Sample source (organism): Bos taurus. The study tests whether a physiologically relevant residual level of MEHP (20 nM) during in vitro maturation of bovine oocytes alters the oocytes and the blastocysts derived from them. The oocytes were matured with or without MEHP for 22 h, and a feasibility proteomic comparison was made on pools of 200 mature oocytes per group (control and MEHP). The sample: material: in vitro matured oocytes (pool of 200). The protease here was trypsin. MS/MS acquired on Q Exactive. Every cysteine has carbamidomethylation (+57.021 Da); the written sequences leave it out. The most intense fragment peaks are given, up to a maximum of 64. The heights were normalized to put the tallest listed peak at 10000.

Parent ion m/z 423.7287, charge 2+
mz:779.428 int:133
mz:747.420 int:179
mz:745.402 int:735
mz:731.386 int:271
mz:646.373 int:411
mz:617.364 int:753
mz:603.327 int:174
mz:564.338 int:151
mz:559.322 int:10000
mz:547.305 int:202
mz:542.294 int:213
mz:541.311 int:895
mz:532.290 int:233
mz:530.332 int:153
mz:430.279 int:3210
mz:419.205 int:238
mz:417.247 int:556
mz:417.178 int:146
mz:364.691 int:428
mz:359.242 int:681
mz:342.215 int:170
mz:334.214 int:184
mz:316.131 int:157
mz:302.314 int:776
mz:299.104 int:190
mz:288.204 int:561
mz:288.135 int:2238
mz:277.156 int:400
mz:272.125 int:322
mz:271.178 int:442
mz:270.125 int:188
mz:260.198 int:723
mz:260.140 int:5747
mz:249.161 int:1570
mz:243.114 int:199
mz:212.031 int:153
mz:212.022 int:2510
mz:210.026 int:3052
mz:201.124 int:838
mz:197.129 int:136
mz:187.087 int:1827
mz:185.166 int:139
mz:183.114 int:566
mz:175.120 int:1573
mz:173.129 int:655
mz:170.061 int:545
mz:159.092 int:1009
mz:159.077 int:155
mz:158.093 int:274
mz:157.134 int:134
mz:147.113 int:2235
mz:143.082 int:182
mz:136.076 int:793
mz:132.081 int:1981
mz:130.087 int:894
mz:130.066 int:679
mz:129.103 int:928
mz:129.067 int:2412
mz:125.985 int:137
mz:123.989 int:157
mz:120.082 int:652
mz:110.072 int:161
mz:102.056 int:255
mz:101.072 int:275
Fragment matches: 175.120: y1+ | 288.204: y2+ | 359.242: y3+ | 430.279: y4+ | 559.322: y5+ | 745.402: y6+ | 288.135: b2+ | 417.178: b3+ | 158.093: y1-NH3+ | 271.178: y2-NH3+ | 342.215: y3-NH3+ | 541.311: y5-H2O+ | 542.294: y5-NH3+ | 364.691: y6-NH3++ | 270.125: b2-H2O+ | 260.140: a2+ | 143.082: AA internal | 272.125: EAA internal | 316.131: WE internal | 102.056: immonium E | 159.092: immonium W
Candidate sequences:
* TWEAALR (secure, 99%)
Modified residues: none | Chemical formula: C38H59N11O11 | Monoisotopic mass: 845.4396 Da | Mass error: +3.9 ppm | Share of listed intensity explained: 50% | Backbone bonds with an ion: 6 of 6 | Neutral mass: 845.443 Da